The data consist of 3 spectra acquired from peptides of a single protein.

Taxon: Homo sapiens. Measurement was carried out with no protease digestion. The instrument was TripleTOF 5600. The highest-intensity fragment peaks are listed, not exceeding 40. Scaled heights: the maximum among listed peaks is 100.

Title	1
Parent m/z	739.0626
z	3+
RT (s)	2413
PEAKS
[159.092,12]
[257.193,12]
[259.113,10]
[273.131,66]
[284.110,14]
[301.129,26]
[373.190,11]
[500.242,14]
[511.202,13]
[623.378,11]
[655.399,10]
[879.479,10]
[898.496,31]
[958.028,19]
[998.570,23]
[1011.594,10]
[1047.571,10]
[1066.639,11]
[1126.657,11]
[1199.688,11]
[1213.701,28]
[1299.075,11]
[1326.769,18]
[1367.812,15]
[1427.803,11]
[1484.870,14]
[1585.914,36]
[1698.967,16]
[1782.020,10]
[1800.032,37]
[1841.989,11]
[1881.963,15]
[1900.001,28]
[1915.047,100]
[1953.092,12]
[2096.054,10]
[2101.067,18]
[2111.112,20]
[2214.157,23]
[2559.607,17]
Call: NWDTLASTLSKVREQLGPVT
Assignment confidence: near certain, 99%
Could also be: none
Matched peaks: y9+ at 998.570; y10+ at 1126.657; y11+ at 1213.701; y12+ at 1326.769; y13+ at 1427.803; y15+ at 1585.914; y16+ at 1698.967; y17+ at 1800.032; y18+ at 1915.047; y18++ at 958.028; y19+ at 2101.067; b2+ at 301.129; b17+ at 1900.001; b19+ at 2096.054; y12-NH3++ at 655.399; y17-H2O+ at 1782.020; b2-NH3+ at 284.110; b17-H2O+ at 1881.963; a2+ at 273.131; imm(W) at 159.092

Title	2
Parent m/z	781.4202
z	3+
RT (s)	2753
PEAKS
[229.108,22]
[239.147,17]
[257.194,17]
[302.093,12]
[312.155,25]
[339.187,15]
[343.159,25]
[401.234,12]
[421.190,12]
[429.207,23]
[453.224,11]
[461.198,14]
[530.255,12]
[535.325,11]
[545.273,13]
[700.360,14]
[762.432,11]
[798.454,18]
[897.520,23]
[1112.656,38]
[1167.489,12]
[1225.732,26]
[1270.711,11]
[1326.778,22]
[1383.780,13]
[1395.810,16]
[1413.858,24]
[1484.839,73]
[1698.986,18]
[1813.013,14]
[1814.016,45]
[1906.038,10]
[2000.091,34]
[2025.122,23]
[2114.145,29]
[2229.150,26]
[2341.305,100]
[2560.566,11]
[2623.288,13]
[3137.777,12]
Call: LDNWDTLASTLSKVREQLGPV
Assignment confidence: near certain, 99%
Could also be: none
Matched peaks: y7+ at 798.454; y8+ at 897.520; y10+ at 1112.656; y11+ at 1225.732; y12+ at 1326.778; y14+ at 1484.839; y16+ at 1698.986; y17+ at 1814.016; y18+ at 2000.091; y19+ at 2114.145; y20+ at 2229.150; b3+ at 343.159; y13-H2O+ at 1395.810

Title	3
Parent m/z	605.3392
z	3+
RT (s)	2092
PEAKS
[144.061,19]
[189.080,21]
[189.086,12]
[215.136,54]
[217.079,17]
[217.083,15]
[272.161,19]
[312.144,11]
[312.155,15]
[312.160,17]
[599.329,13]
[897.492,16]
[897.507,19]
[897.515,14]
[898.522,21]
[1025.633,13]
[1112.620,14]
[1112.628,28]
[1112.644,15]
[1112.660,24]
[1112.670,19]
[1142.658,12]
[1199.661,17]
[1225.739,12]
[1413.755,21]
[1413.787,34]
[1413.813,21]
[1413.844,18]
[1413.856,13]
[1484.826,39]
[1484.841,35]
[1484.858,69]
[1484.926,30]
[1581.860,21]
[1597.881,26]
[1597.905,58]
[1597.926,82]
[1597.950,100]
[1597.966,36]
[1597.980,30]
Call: DTLASTLSKVREQLGPV
Assignment confidence: near certain, 99%
Could also be: none
Matched peaks: y2+ at 215.136; y3+ at 272.161; y8+ at 897.515; y9+ at 1025.633; y10+ at 1112.644; y11+ at 1225.739; y13+ at 1413.813; y14+ at 1484.841; y15+ at 1597.926; b2+ at 217.083; b3-H2O+ at 312.155; b15-H2O+ at 1581.860; a2+ at 189.086; p-H2O+++ at 599.329

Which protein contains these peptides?
Apolipoprotein A-I (APOA1, P15497, Bos taurus).

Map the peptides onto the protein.
LDNWDTLASTLSKVREQLGPV (70-90), NWDTLASTLSKVREQLGPVT (72-91), DTLASTLSKVREQLGPV (74-90).

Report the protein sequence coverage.
In residues: 22 of 265, or 8%.